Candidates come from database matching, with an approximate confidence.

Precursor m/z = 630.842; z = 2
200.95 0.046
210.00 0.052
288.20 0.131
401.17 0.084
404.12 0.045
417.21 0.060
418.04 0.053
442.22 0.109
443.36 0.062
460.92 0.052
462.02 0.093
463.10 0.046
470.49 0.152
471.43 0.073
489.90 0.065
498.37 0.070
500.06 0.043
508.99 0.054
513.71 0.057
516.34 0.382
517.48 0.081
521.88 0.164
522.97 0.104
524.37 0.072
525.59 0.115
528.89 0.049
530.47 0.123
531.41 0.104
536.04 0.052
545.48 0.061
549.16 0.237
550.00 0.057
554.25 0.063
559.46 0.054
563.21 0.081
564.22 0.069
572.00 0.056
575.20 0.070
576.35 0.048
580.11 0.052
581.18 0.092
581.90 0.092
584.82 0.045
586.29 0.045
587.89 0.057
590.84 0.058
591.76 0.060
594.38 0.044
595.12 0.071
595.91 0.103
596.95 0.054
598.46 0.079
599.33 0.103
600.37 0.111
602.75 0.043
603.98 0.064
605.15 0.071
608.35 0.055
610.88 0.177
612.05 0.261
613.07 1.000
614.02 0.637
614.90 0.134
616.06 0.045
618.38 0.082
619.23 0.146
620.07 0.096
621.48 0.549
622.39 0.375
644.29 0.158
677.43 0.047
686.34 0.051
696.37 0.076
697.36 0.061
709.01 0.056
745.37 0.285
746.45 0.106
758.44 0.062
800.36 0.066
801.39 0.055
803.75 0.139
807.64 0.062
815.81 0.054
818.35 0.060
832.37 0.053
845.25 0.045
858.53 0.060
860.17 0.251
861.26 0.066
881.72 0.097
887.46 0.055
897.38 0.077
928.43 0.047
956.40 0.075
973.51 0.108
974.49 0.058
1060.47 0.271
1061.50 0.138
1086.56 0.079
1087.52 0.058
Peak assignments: 288.20 [y_2 or b_3] | 401.17 [y_3] | 516.34 [b_5] | 517.48 [b_5 isotope] | 530.47 [y_4] | 599.33 [b_6-H2O] | 621.48 [parent-H2O++] | 644.29 [y_5] | 745.37 [y_6] | 746.45 [y_6 isotope] | 858.53 [y_7] | 973.51 [y_8 or b_9] | 1060.47 [y_9] | 1061.50 [y_9 isotope] | 1086.56 [b_10] | 1087.52 [b_10 isotope]
Assignment: VTSDLTNEIIR (prob. 99%)
Modifications: none; Molecular formula: C53H93N15O20; Backbone bonds with an ion: 7 of 10; Measured neutral mass: 1259.669 Da

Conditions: Digest: trypsin. The data were collected using CID fragmentation. Low-resolution MS/MS; allow 0.5 m/z on fragment masses.